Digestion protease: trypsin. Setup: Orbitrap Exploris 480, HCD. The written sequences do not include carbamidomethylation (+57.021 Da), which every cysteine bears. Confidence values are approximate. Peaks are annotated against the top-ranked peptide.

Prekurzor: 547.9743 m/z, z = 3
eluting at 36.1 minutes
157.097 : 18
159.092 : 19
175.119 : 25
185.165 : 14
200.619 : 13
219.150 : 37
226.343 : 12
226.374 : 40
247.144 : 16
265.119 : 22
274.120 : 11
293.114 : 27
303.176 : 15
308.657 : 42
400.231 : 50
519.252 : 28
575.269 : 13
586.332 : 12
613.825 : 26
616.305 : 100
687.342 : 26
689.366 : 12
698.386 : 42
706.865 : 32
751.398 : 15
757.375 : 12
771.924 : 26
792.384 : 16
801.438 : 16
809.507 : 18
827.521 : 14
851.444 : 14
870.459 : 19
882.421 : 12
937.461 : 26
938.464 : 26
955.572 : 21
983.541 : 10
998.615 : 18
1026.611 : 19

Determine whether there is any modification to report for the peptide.
No.

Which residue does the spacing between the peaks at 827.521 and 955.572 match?
gap=128.051; residue=glutamine (Q); residue mass=128.059

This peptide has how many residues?
15 residues in total.

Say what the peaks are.
175.119 = y1 +R, 303.176 = y3 +GA, 519.252 = y5 +SE, 616.305 = y6 +P, 308.657 = y6^2+, 687.342 = y7 +A, 698.386 = y13^2+, 771.924 = y14^2+ +F, 247.144 = b2 +VF, 827.521 = b7, 955.572 = b8 +Q, 1026.611 = b9 +A, 809.507 = b7-H2O, 219.150 = a2, 998.615 = a9

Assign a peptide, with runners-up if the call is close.
  VFLRPLTQAPSEGAR: 99%

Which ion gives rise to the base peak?
The annotation at m/z 616.305 is y6, which stands for the last 6 residues (PSEGAR), charge 1+.

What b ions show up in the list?
b2, b7, b8 and b9.

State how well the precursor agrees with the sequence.
The theoretical value, m/z 547.9739, yields a relative error of +0.7 ppm.

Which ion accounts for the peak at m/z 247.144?
The peak at m/z 247.144 is b2: the first 2 residues (VF), charge 1+.